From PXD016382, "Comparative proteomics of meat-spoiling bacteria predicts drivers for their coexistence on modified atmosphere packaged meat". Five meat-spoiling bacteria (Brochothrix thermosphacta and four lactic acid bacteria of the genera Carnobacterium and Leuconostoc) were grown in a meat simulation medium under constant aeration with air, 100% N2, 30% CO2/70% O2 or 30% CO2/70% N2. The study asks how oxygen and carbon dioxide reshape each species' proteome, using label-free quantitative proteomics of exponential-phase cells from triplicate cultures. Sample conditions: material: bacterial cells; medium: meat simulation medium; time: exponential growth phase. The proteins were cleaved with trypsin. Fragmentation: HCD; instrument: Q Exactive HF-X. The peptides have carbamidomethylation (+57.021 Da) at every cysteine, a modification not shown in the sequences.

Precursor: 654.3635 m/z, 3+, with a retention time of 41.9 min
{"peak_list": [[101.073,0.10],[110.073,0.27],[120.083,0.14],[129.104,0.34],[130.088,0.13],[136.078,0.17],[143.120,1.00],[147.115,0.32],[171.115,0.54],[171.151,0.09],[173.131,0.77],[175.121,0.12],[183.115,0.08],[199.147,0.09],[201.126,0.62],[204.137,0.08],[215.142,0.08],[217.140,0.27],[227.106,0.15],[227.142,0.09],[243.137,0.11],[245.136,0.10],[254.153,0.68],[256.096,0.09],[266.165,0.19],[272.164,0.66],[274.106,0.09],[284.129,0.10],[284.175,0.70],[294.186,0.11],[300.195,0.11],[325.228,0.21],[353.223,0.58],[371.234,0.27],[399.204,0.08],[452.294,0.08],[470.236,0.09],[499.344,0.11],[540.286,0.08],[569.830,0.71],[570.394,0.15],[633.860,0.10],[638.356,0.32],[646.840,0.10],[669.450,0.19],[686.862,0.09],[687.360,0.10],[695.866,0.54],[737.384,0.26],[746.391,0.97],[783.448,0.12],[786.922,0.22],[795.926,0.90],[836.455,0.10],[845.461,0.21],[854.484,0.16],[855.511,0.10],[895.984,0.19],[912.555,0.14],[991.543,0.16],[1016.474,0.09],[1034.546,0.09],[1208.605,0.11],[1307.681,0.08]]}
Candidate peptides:
- GITVVTN[Deamidated]GVQHASLLADHK: confident, 98%
Elemental formula: C85H141N25O28; Calculated monoisotopic mass: 1960.0378 Da; Matched intensity: 76%; Backbone bonds with an ion: 12 of 18; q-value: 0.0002; Order not shown by the fragments: G1-I2, G8-Q10, S13-A16
Fragment annotation: 147.12 y1, 284.18 y2, 399.20 y3, 783.45 y7, 854.48 y8, 991.54 y9, 638.36 y12^2, 695.87 y13^2, 746.39 y14^2, 795.93 y15^2, 845.46 y16^2, 895.98 y17^2, 171.12 b2, 272.16 b3, 371.23 b4, 129.10 y1-H2O, 130.09 y1-NH3, 266.17 y2-H2O, 686.86 y13-H2O^2, 737.38 y14-H2O^2, 786.92 y15-H2O^2, 836.46 y16-H2O^2, 254.15 b3-H2O, 353.22 b4-H2O, 452.29 b5-H2O, 143.12 a2, 171.15 int(VV-CO), 173.13 int(TV-CO), 183.12 int(TV-H2O), 199.15 int(VV), 201.13 int(TV), 215.14 int(IT), 256.10 int(TN[Deamidated]G-H2O), 274.11 int(TN[Deamidated]G), 300.20 int(TVV), 101.07 imm Q, 110.07 imm H, 687.36 y13-H2O^2 iso1